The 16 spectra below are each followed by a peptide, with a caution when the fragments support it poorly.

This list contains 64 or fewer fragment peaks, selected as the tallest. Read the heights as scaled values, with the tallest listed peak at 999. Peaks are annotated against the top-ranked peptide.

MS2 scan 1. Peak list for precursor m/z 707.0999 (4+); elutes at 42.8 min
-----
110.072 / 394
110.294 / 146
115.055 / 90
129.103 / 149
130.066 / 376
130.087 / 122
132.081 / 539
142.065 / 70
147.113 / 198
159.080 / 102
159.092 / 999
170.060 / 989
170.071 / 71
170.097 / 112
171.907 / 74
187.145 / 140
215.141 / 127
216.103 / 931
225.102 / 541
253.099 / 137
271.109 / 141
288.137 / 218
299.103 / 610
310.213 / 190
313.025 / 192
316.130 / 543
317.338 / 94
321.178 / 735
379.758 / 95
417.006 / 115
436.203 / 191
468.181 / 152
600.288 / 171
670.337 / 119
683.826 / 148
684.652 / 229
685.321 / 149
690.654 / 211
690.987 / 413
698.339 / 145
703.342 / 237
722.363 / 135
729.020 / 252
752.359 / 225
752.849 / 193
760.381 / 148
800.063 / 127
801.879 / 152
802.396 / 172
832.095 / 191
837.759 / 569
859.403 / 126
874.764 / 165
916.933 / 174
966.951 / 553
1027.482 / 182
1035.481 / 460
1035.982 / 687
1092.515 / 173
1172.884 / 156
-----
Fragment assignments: 147.113: y1 +K; 321.178: y3 +SS; 436.203: y4 +D; 683.826: y12++; 752.359: y13++ +H; 859.403: y15++ +DV; 966.951: y17++ +TN; 1035.481: y18++ +H; 690.654: y18+++; 316.130: b2 +WE; 129.103: y1-H2O; 130.087: y1-NH3; 288.137: a2; 468.181: HTND internal; 110.072: imm H; 159.092: imm W; 690.987: y18+++ iso1; 1035.982: y18++ iso1
Candidate sequences:
1. WELTILHTNDVHSRLEQTSEDSSK (probable, 90%)
Chemical formula: C120H189N35O44
Intensity explained: 40%
Measured neutral mass: 2824.370 Da

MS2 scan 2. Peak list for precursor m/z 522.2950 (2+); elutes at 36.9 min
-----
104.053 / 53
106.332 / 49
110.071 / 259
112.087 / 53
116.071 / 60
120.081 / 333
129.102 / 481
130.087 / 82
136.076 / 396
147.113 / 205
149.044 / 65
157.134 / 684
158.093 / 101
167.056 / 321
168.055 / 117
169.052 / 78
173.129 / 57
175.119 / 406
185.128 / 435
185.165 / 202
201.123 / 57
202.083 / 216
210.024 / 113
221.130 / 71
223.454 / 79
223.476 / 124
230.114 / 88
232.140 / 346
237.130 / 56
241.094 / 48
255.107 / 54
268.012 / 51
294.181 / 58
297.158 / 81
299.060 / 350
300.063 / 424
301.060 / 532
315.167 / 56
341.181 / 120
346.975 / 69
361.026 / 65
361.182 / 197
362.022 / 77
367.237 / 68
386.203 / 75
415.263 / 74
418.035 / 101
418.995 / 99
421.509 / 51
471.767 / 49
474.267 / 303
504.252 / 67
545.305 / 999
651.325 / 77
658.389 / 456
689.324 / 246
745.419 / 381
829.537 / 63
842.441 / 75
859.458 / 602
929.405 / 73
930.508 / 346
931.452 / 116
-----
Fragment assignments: 175.119: y1 +R; 232.140: y2 +G; 361.182: y3 +E; 474.267: y4 +I; 545.305: y5 +A; 658.389: y6 +L; 745.419: y7 +S; 859.458: y8 +N; 930.508: y9 +A; 185.128: b2 +LA; 386.203: b4 +NS; 158.093: y1-NH3; 842.441: y8-NH3; 157.134: a2; 173.129: SL-CO internal; 201.123: SL internal; 202.083: NS internal; 315.167: NSL internal; 112.087: imm R-NH3
Candidate sequences:
1. LANSLAIEGR (confident, 99%)
Chemical formula: C44H78N14O15
Intensity explained: 48%
Measured neutral mass: 1042.575 Da

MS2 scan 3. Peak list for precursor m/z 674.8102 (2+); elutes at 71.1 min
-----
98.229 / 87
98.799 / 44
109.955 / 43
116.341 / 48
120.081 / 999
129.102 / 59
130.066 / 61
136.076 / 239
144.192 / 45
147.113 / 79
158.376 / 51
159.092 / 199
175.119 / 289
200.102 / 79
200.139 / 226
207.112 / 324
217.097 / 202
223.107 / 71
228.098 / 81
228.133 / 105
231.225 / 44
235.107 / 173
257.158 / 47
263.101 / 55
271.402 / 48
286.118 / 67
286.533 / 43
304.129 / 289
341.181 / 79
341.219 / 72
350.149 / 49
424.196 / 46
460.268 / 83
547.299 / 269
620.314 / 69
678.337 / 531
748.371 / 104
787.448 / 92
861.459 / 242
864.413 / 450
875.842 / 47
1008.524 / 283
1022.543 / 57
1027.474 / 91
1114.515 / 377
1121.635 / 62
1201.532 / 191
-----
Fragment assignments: 175.119: y1 +R; 460.268: y3 +WV; 547.299: y4 +S; 678.337: y5 +M; 864.413: y6 +W; 1027.474: y7 +Y; 1114.515: y8 +S; 1201.532: y9 +S; 235.107: b2 +FS; 257.158: y2-NH3; 424.196: y6-NH3++; 217.097: b2-H2O; 304.129: b3-H2O; 207.112: a2; 350.149: YW internal; 120.081: imm F; 136.076: imm Y; 159.092: imm W
Candidate sequences:
1. FSSYWMSWVR (confident, 99%)
Chemical formula: C65H85N15O15S
Intensity explained: 67%
Measured neutral mass: 1347.606 Da

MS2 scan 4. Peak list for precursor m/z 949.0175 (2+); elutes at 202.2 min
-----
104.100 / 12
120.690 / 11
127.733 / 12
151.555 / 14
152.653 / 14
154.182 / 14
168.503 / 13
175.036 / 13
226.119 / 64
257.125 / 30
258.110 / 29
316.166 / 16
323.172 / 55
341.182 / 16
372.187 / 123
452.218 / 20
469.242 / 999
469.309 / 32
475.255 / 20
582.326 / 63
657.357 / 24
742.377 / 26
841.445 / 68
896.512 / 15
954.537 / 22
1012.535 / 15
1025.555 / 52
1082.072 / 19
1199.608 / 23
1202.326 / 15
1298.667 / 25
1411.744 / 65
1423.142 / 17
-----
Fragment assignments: 257.125: y2 +HT; 742.377: y6; 841.445: y7 +V; 954.537: y8 +L
Candidate sequences:
1. M[Oxidation]QLPLALC[Carbamidomethyl]LVC[Carbamidomethyl]LLVHT (likely, 80%)
2. AQGSRVPLETNSSARPAR (unlikely, 5%)
Measured neutral mass: 1896.020 Da

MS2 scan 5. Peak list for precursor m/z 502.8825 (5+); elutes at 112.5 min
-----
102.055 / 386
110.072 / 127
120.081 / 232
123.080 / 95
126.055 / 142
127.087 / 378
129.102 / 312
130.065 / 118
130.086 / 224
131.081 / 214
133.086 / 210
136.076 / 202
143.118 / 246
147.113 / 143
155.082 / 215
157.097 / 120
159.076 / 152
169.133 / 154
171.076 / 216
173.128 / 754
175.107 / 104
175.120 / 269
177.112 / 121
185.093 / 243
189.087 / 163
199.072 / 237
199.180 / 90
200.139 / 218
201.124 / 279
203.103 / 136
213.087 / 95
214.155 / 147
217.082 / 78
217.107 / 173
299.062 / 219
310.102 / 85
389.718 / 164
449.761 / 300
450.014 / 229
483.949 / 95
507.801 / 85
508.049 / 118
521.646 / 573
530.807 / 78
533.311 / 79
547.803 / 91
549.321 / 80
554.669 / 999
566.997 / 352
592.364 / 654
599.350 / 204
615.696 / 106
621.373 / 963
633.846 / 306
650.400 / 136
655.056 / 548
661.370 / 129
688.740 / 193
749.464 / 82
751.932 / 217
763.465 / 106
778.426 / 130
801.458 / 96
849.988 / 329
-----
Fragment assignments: 175.120: y1 +R; 483.949: y12+++; 521.646: y13+++ +L; 554.669: y14+++ +V; 592.364: y15+++ +L; 621.373: y16+++ +S; 655.056: y17+++ +T; 688.740: y18+++ +T; 217.082: b2 +ES; 199.072: b2-H2O; 102.055: a1; 189.087: a2; 110.072: imm H
Candidate sequences:
1. ESETTTSLVLERSLNRVHLLGR (probable, 90%)
Chemical formula: C106H184N34O36
Intensity explained: 36%
Measured neutral mass: 2509.376 Da

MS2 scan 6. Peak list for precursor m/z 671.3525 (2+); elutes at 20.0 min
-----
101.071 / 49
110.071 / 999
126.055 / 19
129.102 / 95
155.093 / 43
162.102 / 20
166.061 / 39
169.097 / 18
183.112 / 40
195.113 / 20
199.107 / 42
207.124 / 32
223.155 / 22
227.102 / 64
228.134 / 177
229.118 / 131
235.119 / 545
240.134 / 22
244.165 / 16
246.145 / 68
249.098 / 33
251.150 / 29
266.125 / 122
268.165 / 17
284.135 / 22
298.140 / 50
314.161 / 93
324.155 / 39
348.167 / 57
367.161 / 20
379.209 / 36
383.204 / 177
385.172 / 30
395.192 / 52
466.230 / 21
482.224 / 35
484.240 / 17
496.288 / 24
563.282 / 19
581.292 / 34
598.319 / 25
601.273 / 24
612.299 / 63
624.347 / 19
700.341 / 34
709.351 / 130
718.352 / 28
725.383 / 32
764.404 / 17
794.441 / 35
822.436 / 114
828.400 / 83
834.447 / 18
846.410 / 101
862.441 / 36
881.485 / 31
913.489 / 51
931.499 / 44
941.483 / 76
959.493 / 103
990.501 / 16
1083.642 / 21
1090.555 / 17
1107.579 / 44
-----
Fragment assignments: 246.145: y2 +QV; 383.204: y3 +H; 496.288: y4 +I; 624.347: y5 +Q; 881.485: y8 +ASV; 1107.579: y10 +PE; 235.119: b2 +HP; 718.352: b7; 846.410: b8 +Q; 959.493: b9 +I; 228.134: y2-H2O; 229.118: y2-NH3; 1090.555: y10-NH3; 314.161: b3-H2O; 601.273: b6-H2O; 700.341: b7-H2O; 828.400: b8-H2O; 941.483: b9-H2O; 207.124: a2; 931.499: a9; 195.113: PP internal; 199.107: PE-CO internal; 223.155: IH-CO internal; 227.102: PE internal; 251.150: IH internal; 266.125: HQ internal; 298.140: PEA internal; 324.155: PPE internal; 379.209: QIH internal; 385.172: PEAS internal; 395.192: PPEA internal; 482.224: PPEAS internal; 484.240: PEASV internal; 581.292: PPEASV internal; 612.299: PEASVQ internal; 101.071: imm Q; 110.071: imm H
Candidate sequences:
1. HPPEASVQIHQV (confident, 99%)
Chemical formula: C59H92N18O18
Intensity explained: 78%
Measured neutral mass: 1340.690 Da

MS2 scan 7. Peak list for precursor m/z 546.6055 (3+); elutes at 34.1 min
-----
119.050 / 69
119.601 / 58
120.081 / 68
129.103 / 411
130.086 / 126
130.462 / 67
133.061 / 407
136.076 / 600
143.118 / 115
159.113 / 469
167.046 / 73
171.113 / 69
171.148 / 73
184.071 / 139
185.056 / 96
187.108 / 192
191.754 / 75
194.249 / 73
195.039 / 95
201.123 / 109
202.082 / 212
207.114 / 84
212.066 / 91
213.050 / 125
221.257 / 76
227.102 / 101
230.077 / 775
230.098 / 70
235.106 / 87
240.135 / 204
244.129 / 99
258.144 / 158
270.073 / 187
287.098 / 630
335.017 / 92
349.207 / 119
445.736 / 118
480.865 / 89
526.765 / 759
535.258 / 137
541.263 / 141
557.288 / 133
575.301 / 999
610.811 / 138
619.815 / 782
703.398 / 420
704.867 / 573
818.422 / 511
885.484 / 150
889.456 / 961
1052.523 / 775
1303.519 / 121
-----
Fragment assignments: 349.207: y3 +TTK; 575.301: y5 +PE; 703.398: y6 +K; 818.422: y7 +D; 889.456: y8 +A; 1052.523: y9 +Y; 526.765: y9++; 619.815: y11++ +SV; 704.867: y13++ +GL; 129.103: y1-H2O; 130.086: y1-NH3; 557.288: y5-H2O; 610.811: y11-H2O++; 143.118: GL-CO internal; 159.113: SV-CO internal; 171.113: GL internal; 187.108: SV internal; 201.123: LS internal; 207.114: YA-CO internal; 227.102: PE internal; 235.106: YA internal; 240.135: GLS-H2O internal; 244.129: DK internal; 258.144: GLS internal; 136.076: imm Y
Candidate sequences:
1. [Carbamyl]-WGLSVYADKPETTK (probable, 90%)
Chemical formula: C74H112N18O24
Intensity explained: 68%
Measured neutral mass: 1636.795 Da

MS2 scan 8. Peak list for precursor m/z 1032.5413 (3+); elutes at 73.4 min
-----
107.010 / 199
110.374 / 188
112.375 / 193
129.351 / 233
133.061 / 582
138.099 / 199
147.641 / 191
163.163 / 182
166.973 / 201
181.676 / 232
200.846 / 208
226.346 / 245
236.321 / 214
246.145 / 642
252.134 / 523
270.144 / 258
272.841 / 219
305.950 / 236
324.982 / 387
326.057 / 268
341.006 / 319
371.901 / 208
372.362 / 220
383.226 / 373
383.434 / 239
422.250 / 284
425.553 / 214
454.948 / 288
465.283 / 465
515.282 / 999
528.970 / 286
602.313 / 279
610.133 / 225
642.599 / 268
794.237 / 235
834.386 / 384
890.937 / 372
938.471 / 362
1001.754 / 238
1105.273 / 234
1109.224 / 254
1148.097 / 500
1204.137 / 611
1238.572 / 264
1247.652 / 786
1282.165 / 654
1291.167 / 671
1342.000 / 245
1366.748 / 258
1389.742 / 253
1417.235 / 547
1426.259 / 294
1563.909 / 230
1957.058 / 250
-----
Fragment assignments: 133.061: y1 +N; 246.145: y2 +L; 1282.165: y22-H2O++; 1417.235: b24-NH3++
Candidate sequences:
1. [Carbamyl]-N[Deamidated]SIRSSFISSLSFFLKKMGKRLDYLN (unlikely, 30%)
2. [Carbamyl]-NSIRSSFISSLSFFLKKMGKRLDYLN with an M+1 precursor (unlikely, 20%)
3. [Carbamyl]-NSIRSSFISSLSFFLKKMGKRLDYLN[Deamidated] (unlikely, 10%)
4. YRVLGGAWDVFQLNESSGVVSTRAVLDR with an M+1 precursor (unlikely, 5%)
Measured neutral mass: 3094.602 Da

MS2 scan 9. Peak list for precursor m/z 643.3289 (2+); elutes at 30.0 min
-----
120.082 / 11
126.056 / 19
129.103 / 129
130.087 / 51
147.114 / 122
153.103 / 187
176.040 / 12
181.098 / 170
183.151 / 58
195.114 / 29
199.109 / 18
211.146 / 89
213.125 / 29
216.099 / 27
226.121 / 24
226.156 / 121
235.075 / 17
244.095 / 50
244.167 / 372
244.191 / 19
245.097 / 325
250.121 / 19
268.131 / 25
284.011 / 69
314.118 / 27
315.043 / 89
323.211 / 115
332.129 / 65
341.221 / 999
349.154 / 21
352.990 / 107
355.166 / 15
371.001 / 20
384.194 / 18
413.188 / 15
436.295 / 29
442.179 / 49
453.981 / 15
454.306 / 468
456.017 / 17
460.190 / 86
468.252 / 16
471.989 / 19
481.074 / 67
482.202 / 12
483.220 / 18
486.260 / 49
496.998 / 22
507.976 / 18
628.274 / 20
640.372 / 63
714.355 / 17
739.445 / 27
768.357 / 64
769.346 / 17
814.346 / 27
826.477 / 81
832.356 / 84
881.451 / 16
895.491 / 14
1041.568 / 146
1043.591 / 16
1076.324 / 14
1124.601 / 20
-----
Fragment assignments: 147.114: y1 +K; 244.167: y2 +P; 341.221: y3 +P; 454.306: y4 +L; 640.372: y6 +AD; 739.445: y7 +V; 826.477: y8 +S; 1041.568: y10 +SQ; 245.097: b2 +PM[Oxidation]; 332.129: b3 +S; 460.190: b4 +Q; 832.356: b8; 129.103: y1-H2O; 130.087: y1-NH3; 226.156: y2-H2O; 323.211: y3-H2O; 436.295: y4-H2O; 1124.601: y11-CH4SO; 181.098: b2-CH4SO; 268.131: b3-CH4SO; 314.118: b3-H2O; 442.179: b4-H2O; 483.220: b5-CH4SO; 628.274: b6-H2O; 768.357: b8-CH4SO; 814.346: b8-H2O; 183.151: LP-CO internal; 195.114: PP internal; 211.146: LP internal; 216.099: SQ internal; 235.075: M[Oxidation]S internal
Candidate sequences:
1. PM[Oxidation]SQSVADLPPK (confident, 99%)
Chemical formula: C55H92N14O19S
Intensity explained: 79%
Measured neutral mass: 1284.643 Da

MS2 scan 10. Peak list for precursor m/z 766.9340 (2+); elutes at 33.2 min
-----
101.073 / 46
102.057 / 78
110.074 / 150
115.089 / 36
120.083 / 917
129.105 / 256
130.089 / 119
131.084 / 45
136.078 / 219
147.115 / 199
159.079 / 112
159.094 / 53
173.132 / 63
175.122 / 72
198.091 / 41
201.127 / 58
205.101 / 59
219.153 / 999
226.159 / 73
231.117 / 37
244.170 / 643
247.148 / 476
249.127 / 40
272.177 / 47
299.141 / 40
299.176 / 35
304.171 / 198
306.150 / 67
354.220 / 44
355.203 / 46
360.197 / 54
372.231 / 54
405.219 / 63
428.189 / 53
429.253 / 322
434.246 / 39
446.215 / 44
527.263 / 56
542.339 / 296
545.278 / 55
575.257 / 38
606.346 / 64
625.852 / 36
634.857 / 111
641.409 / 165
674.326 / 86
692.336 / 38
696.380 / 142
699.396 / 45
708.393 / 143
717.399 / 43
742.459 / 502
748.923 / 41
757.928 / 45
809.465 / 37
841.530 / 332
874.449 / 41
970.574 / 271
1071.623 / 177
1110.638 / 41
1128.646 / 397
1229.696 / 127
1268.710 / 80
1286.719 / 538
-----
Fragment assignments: 147.115: y1 +K; 244.170: y2 +P; 970.574: y9; 1071.623: y10 +T; 1128.646: y11 +G; 1229.696: y12 +T; 1286.719: y13 +G; 717.399: y14++ +F; 247.148: b2 +VF; 304.171: b3 +G; 405.219: b4 +T; 130.089: y1-NH3; 1110.638: y11-H2O; 606.346: y12-H2O++; 1268.710: y13-H2O; 634.857: y13-H2O++; 708.393: y14-H2O++; 545.278: b6-H2O; 874.449: b9-NH3; 219.153: a2; 757.928: precursor-H2O++; 120.083: imm F
Candidate sequences:
1. VFGTGTKVTVLGQ[Deamidated]PK (confident, 99%)
Chemical formula: C70H117N17O21
Intensity explained: 58%
Measured neutral mass: 1531.853 Da

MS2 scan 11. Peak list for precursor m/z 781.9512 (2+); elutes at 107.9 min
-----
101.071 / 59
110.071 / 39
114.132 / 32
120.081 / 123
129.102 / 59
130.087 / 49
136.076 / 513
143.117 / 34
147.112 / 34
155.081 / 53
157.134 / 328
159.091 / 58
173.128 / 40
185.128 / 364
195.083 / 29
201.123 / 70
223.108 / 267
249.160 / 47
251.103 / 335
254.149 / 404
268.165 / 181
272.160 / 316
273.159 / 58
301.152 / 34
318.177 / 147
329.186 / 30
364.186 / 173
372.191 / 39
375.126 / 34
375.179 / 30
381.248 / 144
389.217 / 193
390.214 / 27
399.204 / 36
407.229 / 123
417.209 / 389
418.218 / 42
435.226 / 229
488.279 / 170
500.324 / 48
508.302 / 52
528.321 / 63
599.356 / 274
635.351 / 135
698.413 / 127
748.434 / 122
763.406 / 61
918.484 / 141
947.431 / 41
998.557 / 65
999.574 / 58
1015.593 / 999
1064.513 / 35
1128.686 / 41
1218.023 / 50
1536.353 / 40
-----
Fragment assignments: 147.112: y1 +K; 318.177: y3 +NG; 488.279: y5 +AV; 635.351: y6 +F; 748.434: y7 +L; 1015.593: y10 +PGL; 508.302: y10++; 1128.686: y11 +I; 185.128: b2 +AI; 272.160: b3 +S; 435.226: b4 +Y; 129.102: y1-H2O; 130.087: y1-NH3; 301.152: y3-NH3; 998.557: y10-NH3; 254.149: b3-H2O; 417.209: b4-H2O; 157.134: a2; 407.229: a4; 155.081: PG internal; 173.128: IS-CO internal; 201.123: IS internal; 223.108: SY-CO internal; 251.103: SY internal; 268.165: IPG internal; 364.186: ISY internal; 381.248: IPGL internal; 528.321: PGLLF internal; 599.356: PGLLFA internal; 120.081: imm F; 136.076: imm Y
Candidate sequences:
1. AISYIPGLLFAVNGK (confident, 98%)
Chemical formula: C75H119N17O19
Intensity explained: 82%
Measured neutral mass: 1561.888 Da

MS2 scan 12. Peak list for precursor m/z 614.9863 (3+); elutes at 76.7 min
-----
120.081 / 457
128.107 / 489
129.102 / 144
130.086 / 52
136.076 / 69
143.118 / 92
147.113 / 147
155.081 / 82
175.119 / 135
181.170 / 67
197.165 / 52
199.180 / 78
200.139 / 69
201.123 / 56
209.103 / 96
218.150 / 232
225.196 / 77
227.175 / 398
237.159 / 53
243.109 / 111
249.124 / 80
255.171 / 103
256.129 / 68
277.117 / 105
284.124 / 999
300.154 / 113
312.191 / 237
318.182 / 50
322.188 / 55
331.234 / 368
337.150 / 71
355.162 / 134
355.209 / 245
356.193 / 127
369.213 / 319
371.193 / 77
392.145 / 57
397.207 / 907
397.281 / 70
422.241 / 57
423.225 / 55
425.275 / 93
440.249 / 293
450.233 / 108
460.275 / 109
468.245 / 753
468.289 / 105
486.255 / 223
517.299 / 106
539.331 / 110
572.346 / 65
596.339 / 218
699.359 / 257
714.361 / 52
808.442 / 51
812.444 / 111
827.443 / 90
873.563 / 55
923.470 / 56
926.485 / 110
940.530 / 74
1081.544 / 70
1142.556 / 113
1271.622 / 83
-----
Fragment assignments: 147.113: y1 +K; 218.150: y2 +A; 355.209: y3 +H; 468.289: y4 +I; 539.331: y5 +A; 699.359: y6 +C[Carbamidomethyl]; 812.444: y7 +L; 926.485: y8 +N; 1142.556: y10 +DT; 255.171: b2 +[Acetyl]-LV; 312.191: b3 +G; 425.275: b4 +L; 572.346: b5 +F; 129.102: y1-H2O; 130.086: y1-NH3; 200.139: y2-H2O; 201.123: y2-NH3; 237.159: b2-H2O; 128.107: a1; 227.175: a2; 397.281: a4; 318.182: GLF internal; 322.188: AIH internal; 392.145: FED internal; 120.081: imm F
Candidate sequences:
1. [Acetyl]-LVGLFEDTNLC[Carbamidomethyl]AIHAK (confident, 99%)
Chemical formula: C82H131N21O25S
Intensity explained: 37%
Measured neutral mass: 1841.937 Da

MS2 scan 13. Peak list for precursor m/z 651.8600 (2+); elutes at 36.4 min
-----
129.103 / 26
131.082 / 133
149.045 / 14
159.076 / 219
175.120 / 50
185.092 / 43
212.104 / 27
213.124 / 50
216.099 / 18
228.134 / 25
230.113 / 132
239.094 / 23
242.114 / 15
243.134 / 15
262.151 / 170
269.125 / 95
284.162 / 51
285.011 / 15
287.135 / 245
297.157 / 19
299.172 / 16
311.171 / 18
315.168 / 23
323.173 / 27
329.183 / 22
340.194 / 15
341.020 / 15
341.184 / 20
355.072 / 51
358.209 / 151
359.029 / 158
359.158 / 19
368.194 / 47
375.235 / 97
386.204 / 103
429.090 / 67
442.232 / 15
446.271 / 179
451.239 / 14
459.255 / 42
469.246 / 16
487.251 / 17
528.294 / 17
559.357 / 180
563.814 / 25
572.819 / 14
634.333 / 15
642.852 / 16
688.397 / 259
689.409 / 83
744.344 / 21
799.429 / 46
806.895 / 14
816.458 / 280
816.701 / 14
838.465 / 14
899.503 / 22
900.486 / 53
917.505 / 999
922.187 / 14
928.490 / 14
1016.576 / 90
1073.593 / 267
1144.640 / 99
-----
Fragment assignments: 175.120: y1 +R; 262.151: y2 +S; 375.235: y3 +I; 446.271: y4 +A; 559.357: y5 +L; 688.397: y6 +E; 816.458: y7 +Q; 917.505: y8 +T; 459.255: y8++; 1016.576: y9 +V; 1073.593: y10 +G; 1144.640: y11 +A; 572.819: y11++; 159.076: b2 +SA; 230.113: b3 +A; 287.135: b4 +G; 386.204: b5 +V; 487.251: b6 +T; 358.209: y3-NH3; 799.429: y7-NH3; 899.503: y8-H2O; 900.486: y8-NH3; 528.294: y10-H2O++; 563.814: y11-H2O++; 212.104: b3-H2O; 269.125: b4-H2O; 368.194: b5-H2O; 469.246: b6-H2O; 131.082: a2; 642.852: precursor-H2O++; 228.134: AGV internal; 243.134: EL internal; 299.172: AAGV internal; 311.171: VTQ-H2O internal; 329.183: VTQ internal; 359.158: TQE internal; 442.232: QELA internal
Candidate sequences:
1. SAAGVTQELAISR (probable, 90%)
Chemical formula: C54H95N17O20
Intensity explained: 83%
Measured neutral mass: 1301.705 Da

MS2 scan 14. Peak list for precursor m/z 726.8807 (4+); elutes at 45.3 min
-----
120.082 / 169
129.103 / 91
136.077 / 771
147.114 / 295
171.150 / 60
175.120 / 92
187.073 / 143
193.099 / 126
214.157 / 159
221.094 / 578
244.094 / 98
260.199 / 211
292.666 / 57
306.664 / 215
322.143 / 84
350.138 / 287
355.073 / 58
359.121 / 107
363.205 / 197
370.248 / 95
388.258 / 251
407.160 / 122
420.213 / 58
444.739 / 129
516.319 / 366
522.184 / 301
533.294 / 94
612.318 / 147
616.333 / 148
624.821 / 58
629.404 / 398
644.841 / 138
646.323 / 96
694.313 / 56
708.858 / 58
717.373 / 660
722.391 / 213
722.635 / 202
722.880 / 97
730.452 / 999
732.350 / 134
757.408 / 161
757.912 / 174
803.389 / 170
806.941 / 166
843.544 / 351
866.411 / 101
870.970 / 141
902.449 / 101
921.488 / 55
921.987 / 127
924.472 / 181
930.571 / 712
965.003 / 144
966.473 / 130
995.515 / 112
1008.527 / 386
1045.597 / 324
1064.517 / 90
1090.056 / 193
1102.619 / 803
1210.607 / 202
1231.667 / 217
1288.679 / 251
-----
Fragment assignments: 147.114: y1 +K; 260.199: y2 +L; 388.258: y3 +Q; 516.319: y4 +Q; 629.404: y5 +L; 730.452: y6 +T; 843.544: y7 +L; 930.571: y8 +S; 1045.597: y9 +D; 1102.619: y10 +G; 1231.667: y11 +E; 616.333: y11++; 1288.679: y12 +G; 644.841: y12++; 129.103: y1-H2O; 370.248: y3-H2O; 717.373: y13-H2O++; 722.391: precursor-NH3++++; 187.073: GE internal; 193.099: YG-CO internal; 221.094: YG internal; 244.094: QD internal; 350.138: YGE internal; 359.121: GEGD internal; 407.160: YGEG internal; 120.082: imm F; 136.077: imm Y; 722.635: precursor-NH3++++ iso1; 722.880: precursor-NH3++++ iso2
Candidate sequences:
1. ISAASFLQDLIHRYGEGDSLTLQQLK with an M+1 precursor (possible, 55%)
2. ISAASFLQ[Deamidated]DLIHRYGEGDSLTLQQLK (unlikely, 35%)
Measured neutral mass: 2903.494 Da (M+1 peak)

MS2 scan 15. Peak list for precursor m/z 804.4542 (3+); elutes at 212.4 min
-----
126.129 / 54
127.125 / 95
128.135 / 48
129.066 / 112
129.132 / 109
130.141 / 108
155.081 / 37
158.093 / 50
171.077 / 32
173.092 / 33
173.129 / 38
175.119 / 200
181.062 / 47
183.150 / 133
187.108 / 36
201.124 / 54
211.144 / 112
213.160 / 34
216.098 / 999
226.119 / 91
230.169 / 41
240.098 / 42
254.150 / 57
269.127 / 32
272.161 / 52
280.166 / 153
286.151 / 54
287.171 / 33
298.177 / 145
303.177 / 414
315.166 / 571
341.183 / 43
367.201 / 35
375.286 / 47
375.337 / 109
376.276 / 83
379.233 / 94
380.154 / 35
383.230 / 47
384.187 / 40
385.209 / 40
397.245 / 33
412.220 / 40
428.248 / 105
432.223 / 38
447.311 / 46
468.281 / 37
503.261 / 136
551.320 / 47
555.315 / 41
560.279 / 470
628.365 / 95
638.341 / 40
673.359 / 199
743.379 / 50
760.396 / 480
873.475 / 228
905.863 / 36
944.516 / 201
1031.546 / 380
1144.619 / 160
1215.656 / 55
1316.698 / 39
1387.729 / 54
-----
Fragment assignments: 175.119: y1 +R; 303.177: y2 +Q; 432.223: y3 +E; 503.261: y4 +A; 560.279: y5 +G; 673.359: y6 +L; 760.396: y7 +S; 873.475: y8 +L; 944.516: y9 +A; 1031.546: y10 +S; 1144.619: y11 +L; 1215.656: y12 +A; 1316.698: y13 +T; 1387.729: y14 +A; 216.098: b2 +TN; 315.166: b3 +V; 428.248: b4 +L; 628.365: b6 +LS; 158.093: y1-NH3; 286.151: y2-NH3; 743.379: y7-NH3; 287.171: a3; 129.066: GA internal; 155.081: AT-H2O internal; 173.092: AT internal; 173.129: LS-CO internal; 183.150: PL-CO internal; 187.108: SV internal; 201.124: LS internal; 211.144: PL internal; 213.160: VL internal; 254.150: VAT-H2O internal; 272.161: VAT internal; 280.166: LSP-H2O internal; 298.177: LSP internal; 385.209: SPLS internal; 397.245: PLSV internal; 468.281: PLSVA internal
Candidate sequences:
1. TNVLLSPLSVATALSALSLGAEQR (confident, 99%)
Chemical formula: C105H183N29O35
Intensity explained: 80%
Measured neutral mass: 2410.341 Da

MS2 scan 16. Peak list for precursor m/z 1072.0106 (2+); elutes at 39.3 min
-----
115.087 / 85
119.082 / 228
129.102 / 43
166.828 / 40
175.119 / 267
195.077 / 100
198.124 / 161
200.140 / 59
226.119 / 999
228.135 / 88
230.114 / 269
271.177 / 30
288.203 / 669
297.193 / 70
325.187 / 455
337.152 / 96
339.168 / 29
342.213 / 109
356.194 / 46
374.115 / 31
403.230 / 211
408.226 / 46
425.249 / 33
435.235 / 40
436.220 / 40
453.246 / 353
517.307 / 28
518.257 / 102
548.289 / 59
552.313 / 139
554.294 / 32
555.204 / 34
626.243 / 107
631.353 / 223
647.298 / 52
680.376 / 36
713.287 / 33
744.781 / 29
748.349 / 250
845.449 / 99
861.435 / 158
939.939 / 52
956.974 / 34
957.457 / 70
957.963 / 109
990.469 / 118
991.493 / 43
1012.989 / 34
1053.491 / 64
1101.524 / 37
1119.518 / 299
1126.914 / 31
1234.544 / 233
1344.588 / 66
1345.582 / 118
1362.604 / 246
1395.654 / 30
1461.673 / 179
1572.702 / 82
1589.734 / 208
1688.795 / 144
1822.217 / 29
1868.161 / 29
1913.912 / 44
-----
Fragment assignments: 175.119: y1 +R; 288.203: y2 +L; 403.230: y3 +D; 518.257: y4 +D; 647.298: y5 +E; 748.349: y6 +T; 861.435: y7 +I; 990.469: y8 +E; 1119.518: y9 +E; 1234.544: y10 +D; 1362.604: y11 +Q; 1461.673: y12 +V; 1589.734: y13 +Q; 1688.795: y14 +V; 1913.912: y16 +PQ; 957.457: y16++; 230.114: b2 +TQ; 554.294: b5 +PQV; 271.177: y2-NH3; 1344.588: y11-H2O; 1345.582: y11-NH3; 1572.702: y13-NH3; 198.124: QP-CO internal; 200.140: QV-CO internal; 226.119: QP internal; 228.135: QV internal; 325.187: PQV internal; 356.194: QVQ internal; 453.246: QPQV internal; 552.313: PQVQV internal; 680.376: PQVQVQ internal; 957.963: y16++ iso1
Candidate sequences:
1. TQPQVQVQDEEITEDDLR (confident, 99%)
Chemical formula: C88H143N25O37
Intensity explained: 76%
Measured neutral mass: 2142.007 Da

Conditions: Organism of origin: Homo sapiens. Fragmentation by HCD.